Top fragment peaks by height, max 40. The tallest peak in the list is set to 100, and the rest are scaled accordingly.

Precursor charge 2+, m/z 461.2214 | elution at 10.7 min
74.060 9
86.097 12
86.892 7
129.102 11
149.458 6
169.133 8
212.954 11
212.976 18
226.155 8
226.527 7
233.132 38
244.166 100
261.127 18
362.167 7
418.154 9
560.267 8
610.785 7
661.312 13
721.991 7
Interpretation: M[Oxidation]LTGSGDPK (0.90)
Modified residues: oxidation on M1 | Theoretical neutral mass: 920.4273 Da | Error: +1.0 ppm | Bonds covered: 3 of 8 | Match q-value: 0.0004 | Neutral mass: 920.428 Da
Peak labels: 74.060 T immonium | 86.097 L/I immonium | 129.102 y1-H2O | 226.155 y2-H2O | 233.132 a2 | 244.166 y2 | 261.127 b2 | 362.167 b3 | 560.267 y6 | 661.312 y7

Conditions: The sample under study is from Bos taurus. Conditions of this sample: strain: German Holstein; material: kidney cortex and medulla; medium: total mixed ration, 15% crude protein. Protease: trypsin. The spectra were recorded on Q Exactive HF.